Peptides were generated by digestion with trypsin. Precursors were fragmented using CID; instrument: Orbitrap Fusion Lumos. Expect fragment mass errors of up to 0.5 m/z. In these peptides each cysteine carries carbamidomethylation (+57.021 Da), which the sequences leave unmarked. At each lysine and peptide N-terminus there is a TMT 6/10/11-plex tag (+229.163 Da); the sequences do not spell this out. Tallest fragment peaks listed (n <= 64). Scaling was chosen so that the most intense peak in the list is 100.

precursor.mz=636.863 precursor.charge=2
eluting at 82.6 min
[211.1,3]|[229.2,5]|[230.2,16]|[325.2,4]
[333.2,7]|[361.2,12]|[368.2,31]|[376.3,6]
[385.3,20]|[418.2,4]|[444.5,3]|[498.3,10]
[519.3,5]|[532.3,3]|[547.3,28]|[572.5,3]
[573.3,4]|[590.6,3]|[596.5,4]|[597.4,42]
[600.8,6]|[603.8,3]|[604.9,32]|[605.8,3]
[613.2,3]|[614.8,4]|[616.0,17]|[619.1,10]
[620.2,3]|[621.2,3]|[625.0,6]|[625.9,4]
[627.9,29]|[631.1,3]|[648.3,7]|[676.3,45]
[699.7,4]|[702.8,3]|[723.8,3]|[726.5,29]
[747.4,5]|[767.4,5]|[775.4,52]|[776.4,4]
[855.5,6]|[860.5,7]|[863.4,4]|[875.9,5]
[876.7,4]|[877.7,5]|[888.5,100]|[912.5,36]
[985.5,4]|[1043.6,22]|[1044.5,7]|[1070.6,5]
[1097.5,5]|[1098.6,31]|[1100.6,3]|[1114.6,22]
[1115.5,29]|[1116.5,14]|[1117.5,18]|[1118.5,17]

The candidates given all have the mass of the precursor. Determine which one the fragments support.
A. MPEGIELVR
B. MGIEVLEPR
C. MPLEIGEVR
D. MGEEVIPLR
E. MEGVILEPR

MGEEVIPLR, choice D. b and y ions matched to peaks: 3 for A, 6 for B, 6 for C, 14 for D and 6 for E.

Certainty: 99%
Annotated peaks:
333.2,a1
361.2,b1
368.2,y3-NH3
385.3,y3
418.2,b2
498.3,y4
519.3,a3
547.3,b3
597.4,y5
627.9,prec-H2O^2
648.3,a4
676.3,b4
726.5,y6
747.4,a5
775.4,b5
776.4,b5 M+1
855.5,y7
860.5,a6
888.5,b6
912.5,y8
985.5,b7
1070.6,a8
1098.6,b8